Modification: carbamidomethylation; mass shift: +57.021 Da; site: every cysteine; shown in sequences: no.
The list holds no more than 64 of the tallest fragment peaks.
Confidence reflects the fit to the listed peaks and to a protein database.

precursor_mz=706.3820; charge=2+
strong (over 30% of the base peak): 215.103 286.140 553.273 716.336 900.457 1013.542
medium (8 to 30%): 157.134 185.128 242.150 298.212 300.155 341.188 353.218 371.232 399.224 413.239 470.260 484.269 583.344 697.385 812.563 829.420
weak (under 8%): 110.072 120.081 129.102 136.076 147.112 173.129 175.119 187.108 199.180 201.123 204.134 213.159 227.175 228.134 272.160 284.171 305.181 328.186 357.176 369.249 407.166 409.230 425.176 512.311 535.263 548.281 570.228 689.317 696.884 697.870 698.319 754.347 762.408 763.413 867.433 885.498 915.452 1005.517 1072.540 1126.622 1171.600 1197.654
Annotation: 147.112 = y1, 284.171 = y2, 553.273 = y5, 716.336 = y6, 829.420 = y7, 900.457 = y8, 1013.542 = y9, 1126.622 = y10, 1197.654 = y11, 215.103 = b2, 286.140 = b3, 399.224 = b4, 512.311 = b5, 583.344 = b6, 129.102 = y1-H2O, 535.263 = y5-H2O, 698.319 = y6-H2O, 187.108 = a2, 371.232 = a4, 697.870 = parent-NH3++, 157.134 = internal AI-CO, 185.128 = internal AI, 199.180 = internal IL-CO, 227.175 = internal IL, 298.212 = internal AIL, 300.155 = internal DAI, 369.249 = internal AILA, 407.166 = internal PDGH, 413.239 = internal DAIL, 110.072 = H immonium, 136.076 = Y immonium
Proposed sequence: VDAILAIYPDGHK - 99%
PTMs: none | Molecular formula: C65H102N16O19 | Precursor error: -0.9 ppm | Intensity explained: 75% | Bonds covered: 9 of 12 | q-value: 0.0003 | Source protein: NADH dehydrogenase [ubiquinone] flavoprotein 2, mitochondrial (PSYICH_LOCUS7637, A0A9P0CSK2) | Residues: 57-69 | Taxon: Psylliodes chrysocephalus | Observed mass: 1410.749 Da | Stretches of unproven order: V1-D2, P9-G11

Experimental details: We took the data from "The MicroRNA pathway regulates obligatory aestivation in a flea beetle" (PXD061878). The sample was sourced from Psylliodes chrysocephalus. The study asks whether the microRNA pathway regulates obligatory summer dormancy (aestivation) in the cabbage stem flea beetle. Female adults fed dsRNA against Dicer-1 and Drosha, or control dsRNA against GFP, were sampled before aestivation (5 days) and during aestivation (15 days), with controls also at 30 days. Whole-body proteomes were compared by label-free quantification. The sample: material: whole body, adult females (pool of 4). Digest: trypsin. The mass spectrometer used was Q Exactive, with HCD as the fragmentation method.